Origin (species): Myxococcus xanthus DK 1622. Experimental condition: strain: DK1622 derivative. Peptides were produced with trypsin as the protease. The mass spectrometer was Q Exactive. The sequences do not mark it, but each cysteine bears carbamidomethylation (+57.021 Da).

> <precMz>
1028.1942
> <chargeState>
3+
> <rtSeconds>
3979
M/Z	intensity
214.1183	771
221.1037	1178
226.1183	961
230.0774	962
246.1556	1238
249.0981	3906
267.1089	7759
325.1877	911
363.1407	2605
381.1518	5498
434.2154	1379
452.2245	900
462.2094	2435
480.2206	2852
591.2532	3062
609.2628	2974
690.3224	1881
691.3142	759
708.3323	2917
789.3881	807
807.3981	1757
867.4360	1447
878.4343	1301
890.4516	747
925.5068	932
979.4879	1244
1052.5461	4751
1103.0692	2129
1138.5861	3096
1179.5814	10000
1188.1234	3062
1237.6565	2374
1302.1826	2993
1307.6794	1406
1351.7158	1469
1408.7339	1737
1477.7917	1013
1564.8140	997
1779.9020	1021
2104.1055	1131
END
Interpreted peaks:
246.1556 → y2
867.4360 → y7
1179.5814 → y10
1307.6794 → y11
1477.7917 → y13
1564.8140 → y14
1779.9020 → y16
890.4516 → y16 2+
1052.5461 → y19 2+
1103.0692 → y20 2+
1138.5861 → y21 2+
1188.1234 → y22 2+
1237.6565 → y23 2+
1302.1826 → y24 2+
1351.7158 → y25 2+
1408.7339 → y26 2+
267.1089 → b2
381.1518 → b3
480.2206 → b4
609.2628 → b5
708.3323 → b6
807.3981 → b7
878.4343 → b8
979.4879 → b9
249.0981 → b2-H2O
363.1407 → b3-H2O
462.2094 → b4-H2O
591.2532 → b5-H2O
690.3224 → b6-H2O
789.3881 → b7-H2O
452.2245 → a4
214.1183 → internal-NV
226.1183 → internal-PQ
325.1877 → internal-PQV
Assignment: EHNVEVVATPQVTNSGLKPNTPFTFEAR (confidence 99%)
PTMs: none
Theoretical neutral mass: 3081.5520 Da
Error: +2.9 ppm
Bond coverage: 15 of 27
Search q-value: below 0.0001
Protein match: Trigger factor (tig, Q1DAT1)
Protein positions: 81-108
Organism: Myxococcus xanthus
Order not shown by the fragments: E1-H2, P10-V12, T13-N14, G16-L17, P19-T21, P22-E26, A27-R28